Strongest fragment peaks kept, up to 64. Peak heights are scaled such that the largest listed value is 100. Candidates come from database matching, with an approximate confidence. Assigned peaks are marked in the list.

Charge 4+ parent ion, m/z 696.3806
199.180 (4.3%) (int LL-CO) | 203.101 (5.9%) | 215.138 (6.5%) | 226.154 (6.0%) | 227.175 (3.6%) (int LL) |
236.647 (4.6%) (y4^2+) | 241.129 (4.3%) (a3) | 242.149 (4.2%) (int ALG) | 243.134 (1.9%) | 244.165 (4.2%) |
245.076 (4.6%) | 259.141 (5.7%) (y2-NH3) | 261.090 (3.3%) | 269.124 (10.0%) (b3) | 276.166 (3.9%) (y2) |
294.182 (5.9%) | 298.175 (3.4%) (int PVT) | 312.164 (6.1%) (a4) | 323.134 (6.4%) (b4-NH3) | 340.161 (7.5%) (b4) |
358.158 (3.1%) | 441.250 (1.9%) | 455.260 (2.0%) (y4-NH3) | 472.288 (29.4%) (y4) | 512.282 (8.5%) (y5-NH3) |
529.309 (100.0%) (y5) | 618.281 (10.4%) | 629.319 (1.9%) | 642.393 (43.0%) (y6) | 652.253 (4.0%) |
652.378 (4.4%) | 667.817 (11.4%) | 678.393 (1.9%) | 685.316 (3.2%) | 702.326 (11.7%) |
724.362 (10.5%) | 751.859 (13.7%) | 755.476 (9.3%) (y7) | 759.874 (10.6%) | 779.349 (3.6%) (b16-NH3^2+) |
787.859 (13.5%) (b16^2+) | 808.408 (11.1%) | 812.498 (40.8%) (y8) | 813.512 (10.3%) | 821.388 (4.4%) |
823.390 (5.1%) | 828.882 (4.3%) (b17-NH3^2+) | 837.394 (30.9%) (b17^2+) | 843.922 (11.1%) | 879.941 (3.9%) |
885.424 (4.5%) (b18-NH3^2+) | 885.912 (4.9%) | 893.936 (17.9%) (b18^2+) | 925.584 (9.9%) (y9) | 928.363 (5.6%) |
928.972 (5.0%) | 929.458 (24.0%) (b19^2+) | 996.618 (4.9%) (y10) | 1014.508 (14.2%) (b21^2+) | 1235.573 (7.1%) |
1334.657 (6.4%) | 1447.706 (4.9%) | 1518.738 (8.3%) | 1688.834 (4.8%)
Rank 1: GNPAPSVHC[Carbamidomethyl]ARPDSGAVLALGLLGPVTR
Posterior probability: 0.90
Formula: C120H200N38O36S
Monoisotopic mass: 2781.4708 Da
Cleavages seen: 12 of 27
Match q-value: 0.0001
Measured neutral mass: 2781.493 Da

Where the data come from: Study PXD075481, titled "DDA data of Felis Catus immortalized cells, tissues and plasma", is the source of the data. Taxonomy: Felis catus. Resource study building a PeptideAtlas of the domestic cat proteome from immortalized feline cell lines, several tissues and serum using DDA proteomics. Tissues come from a single healthy cat, acquired as technical replicate runs; the aim is identification coverage, not comparison between groups. Enzyme used for proteolysis: trypsin. MS instrument: Q Exactive HF | fragmentation: HCD.